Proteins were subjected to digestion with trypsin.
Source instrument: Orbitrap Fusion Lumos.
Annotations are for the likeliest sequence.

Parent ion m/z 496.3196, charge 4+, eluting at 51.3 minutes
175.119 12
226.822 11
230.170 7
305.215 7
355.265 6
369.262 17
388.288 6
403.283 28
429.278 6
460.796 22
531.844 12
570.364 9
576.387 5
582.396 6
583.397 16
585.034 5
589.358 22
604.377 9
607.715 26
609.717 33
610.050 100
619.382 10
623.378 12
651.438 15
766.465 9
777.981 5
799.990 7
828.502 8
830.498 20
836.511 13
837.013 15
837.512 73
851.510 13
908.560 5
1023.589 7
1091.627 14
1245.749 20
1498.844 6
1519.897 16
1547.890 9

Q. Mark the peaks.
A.
175.119: y1 +R
403.283: y4 2+ +VK(tmtpro)V
460.796: y5 2+ +D
1245.749: y8 +PLD
623.378: y8 2+
369.262: b1 2+ +(tmtpro)-K(tmtpro)
531.844: b4 2+ +PLD
589.358: b5 2+ +D
570.364: b7 3+ +VK(tmtpro)
305.215: cleaved tag

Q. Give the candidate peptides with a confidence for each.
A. (tmtpro)-K(tmtpro)PLDDVK(tmtpro)VR [very strong]

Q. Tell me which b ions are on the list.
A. b1, b4, b5 and b7.

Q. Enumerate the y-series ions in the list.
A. y1, y4, y5 and y8.

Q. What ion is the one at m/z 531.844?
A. The identity of the m/z 531.844 peak is b4 2+: the first 4 residues (KPLD), charge 2+.

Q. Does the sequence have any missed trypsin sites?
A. Yes, 1: after K7.